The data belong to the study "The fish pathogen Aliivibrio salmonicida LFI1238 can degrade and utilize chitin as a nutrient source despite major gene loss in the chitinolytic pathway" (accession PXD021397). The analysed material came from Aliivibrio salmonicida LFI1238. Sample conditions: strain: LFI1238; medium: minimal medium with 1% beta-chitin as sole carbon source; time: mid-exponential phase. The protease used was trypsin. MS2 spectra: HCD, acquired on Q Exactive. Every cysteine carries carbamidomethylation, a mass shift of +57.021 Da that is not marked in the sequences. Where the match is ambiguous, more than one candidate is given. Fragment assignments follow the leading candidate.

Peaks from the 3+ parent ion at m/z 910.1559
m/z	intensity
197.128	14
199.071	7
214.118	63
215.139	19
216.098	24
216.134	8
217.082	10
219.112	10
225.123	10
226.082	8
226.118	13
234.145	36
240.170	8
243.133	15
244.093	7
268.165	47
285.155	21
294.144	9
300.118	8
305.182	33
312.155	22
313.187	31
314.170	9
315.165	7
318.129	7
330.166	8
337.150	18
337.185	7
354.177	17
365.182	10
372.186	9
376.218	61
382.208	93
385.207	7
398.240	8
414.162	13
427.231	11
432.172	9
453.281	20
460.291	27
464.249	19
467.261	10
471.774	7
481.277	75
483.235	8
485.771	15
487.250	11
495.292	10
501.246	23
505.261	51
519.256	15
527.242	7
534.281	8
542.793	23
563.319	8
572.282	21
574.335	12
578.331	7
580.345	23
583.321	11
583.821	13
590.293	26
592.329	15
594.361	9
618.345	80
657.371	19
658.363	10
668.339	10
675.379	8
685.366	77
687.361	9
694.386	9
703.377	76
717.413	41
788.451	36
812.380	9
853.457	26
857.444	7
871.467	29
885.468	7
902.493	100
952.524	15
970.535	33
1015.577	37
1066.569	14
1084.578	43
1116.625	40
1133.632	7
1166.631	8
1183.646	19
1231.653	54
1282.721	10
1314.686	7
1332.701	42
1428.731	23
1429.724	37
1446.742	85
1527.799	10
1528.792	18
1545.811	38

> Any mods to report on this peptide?
No, none to report.

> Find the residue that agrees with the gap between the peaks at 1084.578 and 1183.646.
The interval measures 99.068 and matches valine (V), residue mass 99.068.

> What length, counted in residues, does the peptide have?
Number of residues: 26.

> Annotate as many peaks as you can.
y2 +SK: 234.145
y3 +A: 305.182
y4 +A: 376.218
y5 +E: 505.261
y6 +L: 618.345
y7 +V: 717.413
y8 +A: 788.451
y9 +N: 902.493
y10 +I: 1015.577
y11 +T: 1116.625
y12 +D: 1231.653
y13 +T: 1332.701
y14 +N: 1446.742
y15 +V: 1545.811
b2 +EN: 244.093
b3 +K: 372.186
b4 +F: 519.256
b5 +A: 590.293
b6 +L: 703.377
b8 +PA: 871.467
b9 +V: 970.535
b9²⁺: 485.771
b10 +N: 1084.578
b10²⁺: 542.793
b11 +V: 1183.646
b11²⁺: 592.329
b12 +V: 1282.721
b16²⁺: 857.444
y2-H2O: 216.134
y5-H2O: 487.250
y9-NH3: 885.468
y13-H2O: 1314.686
y14-H2O: 1428.731
y14-NH3: 1429.724
y15-H2O: 1527.799
y15-NH3: 1528.792
b2-H2O: 226.082
b3-H2O: 354.177
b4-H2O: 501.246
b5-H2O: 572.282
b6-H2O: 685.366
b8-H2O: 853.457
b8-H2O²⁺: 427.231
b9-H2O: 952.524
b10-H2O: 1066.569
b10-NH3²⁺: 534.281
b11-H2O²⁺: 583.321
a2: 216.098
a6: 675.379
internal TI-H2O: 197.128
internal TD-H2O: 199.071
internal VN: 214.118
internal TI: 215.139
internal TD: 217.082
internal FA: 219.112
internal LE-H2O: 225.123
internal LE: 243.133
internal PAV: 268.165
internal AVN: 285.155
internal TDT-H2O: 300.118
internal DTI-H2O: 312.155
internal VNV: 313.187
internal LEA: 314.170
internal VNT: 315.165
internal TDT: 318.129
internal DTI: 330.166
internal PAVN: 382.208
internal LEAA: 385.207
internal INAV: 398.240
internal NTDT: 432.172
internal KFAL: 460.291
internal PAVNV: 481.277
internal PAVNVV: 580.345
b11-H2O²⁺+i: 583.821

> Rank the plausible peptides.
ENKFALPAVNVVNTDTINAVLEAASK
How sure: 0.99

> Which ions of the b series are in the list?
b2, b3, b4, b5, b6, b8, b9, b10, b11, b12 and b16.

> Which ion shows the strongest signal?
m/z 902.493, ion y9, the last 9 residues (NAVLEAASK), charge 1+.

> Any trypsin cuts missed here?
1 altogether: after K3.